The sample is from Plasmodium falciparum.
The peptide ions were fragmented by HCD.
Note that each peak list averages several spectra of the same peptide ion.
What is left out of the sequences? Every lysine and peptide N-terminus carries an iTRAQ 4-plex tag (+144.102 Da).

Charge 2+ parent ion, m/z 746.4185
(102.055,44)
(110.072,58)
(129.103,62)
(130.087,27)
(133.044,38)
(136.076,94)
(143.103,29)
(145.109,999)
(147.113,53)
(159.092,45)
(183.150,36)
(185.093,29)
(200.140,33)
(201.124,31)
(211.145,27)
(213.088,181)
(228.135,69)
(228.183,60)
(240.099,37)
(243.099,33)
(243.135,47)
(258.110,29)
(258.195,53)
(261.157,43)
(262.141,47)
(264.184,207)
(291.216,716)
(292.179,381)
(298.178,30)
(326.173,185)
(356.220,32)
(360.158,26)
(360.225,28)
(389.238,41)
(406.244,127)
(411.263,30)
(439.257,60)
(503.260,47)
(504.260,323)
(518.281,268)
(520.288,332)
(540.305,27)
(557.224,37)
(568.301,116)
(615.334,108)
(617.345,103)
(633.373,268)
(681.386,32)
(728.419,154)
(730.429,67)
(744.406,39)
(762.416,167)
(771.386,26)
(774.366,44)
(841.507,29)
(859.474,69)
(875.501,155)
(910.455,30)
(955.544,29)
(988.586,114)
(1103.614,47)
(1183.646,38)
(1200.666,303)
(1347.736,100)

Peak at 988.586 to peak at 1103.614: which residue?
The gap equals 115.028 and corresponds to aspartate (D), which has a residue mass of 115.027.

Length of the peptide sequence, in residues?
Its length is 10 residues.

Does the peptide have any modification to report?
None to report.

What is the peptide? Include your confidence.
FPDILEINDK 0.99

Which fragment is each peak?
291.216 y1
406.244 y2
520.288 y3
633.373 y4
762.416 y5
875.501 y6
988.586 y7
1103.614 y8
1200.666 y9
292.179 b1
504.260 b3
617.345 b4
730.429 b5
859.474 b6
503.260 y3-NH3
744.406 y5-H2O
264.184 a1
185.093 internal-PD-CO
200.140 internal-IN-CO
213.088 internal-PD
228.135 internal-IN
243.135 internal-LE
326.173 internal-PDI
356.220 internal-ILE
439.257 internal-PDIL
568.301 internal-PDILE
681.386 internal-PDILEI
102.055 E immonium
145.109 cleaved tag